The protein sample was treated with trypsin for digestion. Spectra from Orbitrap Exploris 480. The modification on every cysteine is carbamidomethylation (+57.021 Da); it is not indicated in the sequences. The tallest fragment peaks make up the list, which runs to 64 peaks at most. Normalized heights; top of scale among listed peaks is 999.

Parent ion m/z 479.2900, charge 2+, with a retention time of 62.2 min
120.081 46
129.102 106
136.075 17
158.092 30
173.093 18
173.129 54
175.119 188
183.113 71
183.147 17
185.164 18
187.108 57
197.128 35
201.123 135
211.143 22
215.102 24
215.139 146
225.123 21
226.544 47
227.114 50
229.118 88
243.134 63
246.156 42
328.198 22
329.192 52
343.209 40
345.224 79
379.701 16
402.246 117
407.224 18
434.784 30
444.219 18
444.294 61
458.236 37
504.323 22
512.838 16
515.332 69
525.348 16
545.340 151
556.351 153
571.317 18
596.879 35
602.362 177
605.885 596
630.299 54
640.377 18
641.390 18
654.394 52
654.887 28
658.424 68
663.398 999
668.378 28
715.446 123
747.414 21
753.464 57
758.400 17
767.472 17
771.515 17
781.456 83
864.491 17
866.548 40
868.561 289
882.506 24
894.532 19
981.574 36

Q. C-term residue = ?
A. R = arginine.

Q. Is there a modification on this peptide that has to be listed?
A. Modifications to report: none.

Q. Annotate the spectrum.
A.
y(1) 175.119
y(2) 246.156
y(3) 345.224
y(4) 402.246
y(5) 515.332
y(6) 602.362
y(7) 715.446
b(2) 243.134
y(1)-NH3 158.092
y(3)-NH3 328.198
b(2)-H2O 225.123
a(2) 215.139

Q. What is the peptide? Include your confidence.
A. ELLSLGVAR
Certainty: 99%

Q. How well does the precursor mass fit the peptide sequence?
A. Computed m/z 479.2900, giving 0.0 ppm error.

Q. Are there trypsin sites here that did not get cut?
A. No missed sites.

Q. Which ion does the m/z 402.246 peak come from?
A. Ion: y(4). m/z: 402.246. Corresponds to the last 4 residues (GVAR), charge 1+.